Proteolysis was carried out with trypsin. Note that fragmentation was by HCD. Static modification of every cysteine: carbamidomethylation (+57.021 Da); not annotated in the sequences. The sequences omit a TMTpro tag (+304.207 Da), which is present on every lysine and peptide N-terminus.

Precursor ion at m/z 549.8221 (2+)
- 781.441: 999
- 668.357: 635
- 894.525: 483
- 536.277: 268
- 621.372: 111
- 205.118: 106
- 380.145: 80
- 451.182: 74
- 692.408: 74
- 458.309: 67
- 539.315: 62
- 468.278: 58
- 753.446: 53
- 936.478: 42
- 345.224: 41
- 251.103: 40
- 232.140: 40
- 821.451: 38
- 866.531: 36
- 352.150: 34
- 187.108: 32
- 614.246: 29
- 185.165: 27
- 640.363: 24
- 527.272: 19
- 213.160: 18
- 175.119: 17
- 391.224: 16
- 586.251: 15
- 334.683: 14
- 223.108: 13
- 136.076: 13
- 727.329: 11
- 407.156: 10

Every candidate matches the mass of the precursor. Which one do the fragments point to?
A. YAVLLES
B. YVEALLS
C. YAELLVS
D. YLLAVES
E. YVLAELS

Candidate C.

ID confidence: secure
Peaks accounted for: b(4) (781.44), b(3) (668.36), b(5) (894.53), y(2) (205.12), b(2) (539.32), b(1) (468.28), a(4) (753.45), a(5) (866.53), y(2)-H2O (187.11), internal LV-CO (185.17), a(3) (640.36), internal LV (213.16), Y immonium (136.08)